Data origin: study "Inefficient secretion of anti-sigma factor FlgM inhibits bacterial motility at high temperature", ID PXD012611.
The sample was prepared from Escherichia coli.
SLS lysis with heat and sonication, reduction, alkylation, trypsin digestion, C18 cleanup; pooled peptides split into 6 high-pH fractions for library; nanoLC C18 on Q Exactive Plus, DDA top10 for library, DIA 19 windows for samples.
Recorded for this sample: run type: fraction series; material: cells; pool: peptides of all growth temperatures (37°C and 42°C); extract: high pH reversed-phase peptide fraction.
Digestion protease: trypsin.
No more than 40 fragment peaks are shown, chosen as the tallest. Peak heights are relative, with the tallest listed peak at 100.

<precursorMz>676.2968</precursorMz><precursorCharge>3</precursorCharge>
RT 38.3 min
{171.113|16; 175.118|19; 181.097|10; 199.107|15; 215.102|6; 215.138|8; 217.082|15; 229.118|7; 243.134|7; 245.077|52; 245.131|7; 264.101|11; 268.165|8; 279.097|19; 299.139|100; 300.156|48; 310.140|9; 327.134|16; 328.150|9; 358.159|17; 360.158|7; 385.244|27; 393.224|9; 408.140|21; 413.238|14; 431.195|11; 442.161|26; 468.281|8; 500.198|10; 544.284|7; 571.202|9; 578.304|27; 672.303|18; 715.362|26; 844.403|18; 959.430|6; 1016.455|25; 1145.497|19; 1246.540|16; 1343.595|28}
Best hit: YYDELPTEGN[Deamidated]EHGQAFR
Assignment confidence: 99%
Modified residues: deamidation on N10
Elemental formula: C89H123N23O32
Calculated mass: 2025.8704 Da
Error: -0.9 ppm
Share of listed intensity explained: 78%
Bond coverage: 13 of 16
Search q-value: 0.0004
Measured neutral mass: 2025.869 Da
Peaks accounted for:
* 171.113 = int(PT-CO)
* 175.118 = y1
* 181.097 = int(PT-H2O)
* 199.107 = int(PT)
* 215.138 = int(EL-CO)
* 217.082 = int(DE-CO)
* 243.134 = int(EL)
* 245.077 = int(DE)
* 279.097 = int(YD)
* 299.139 = a2
* 310.140 = int(PTE-H2O)
* 327.134 = b2
* 328.150 = int(PTE)
* 358.159 = int(DEL)
* 393.224 = y3
* 408.140 = int(YDE)
* 442.161 = b3
* 500.198 = int(PTEGN[Deamidated])
* 571.202 = b4
* 578.304 = y5
* 672.303 = y12++
* 715.362 = y6
* 844.403 = y7
* 959.430 = y8
* 1016.455 = y9
* 1145.497 = y10
* 1246.540 = y11
* 1343.595 = y12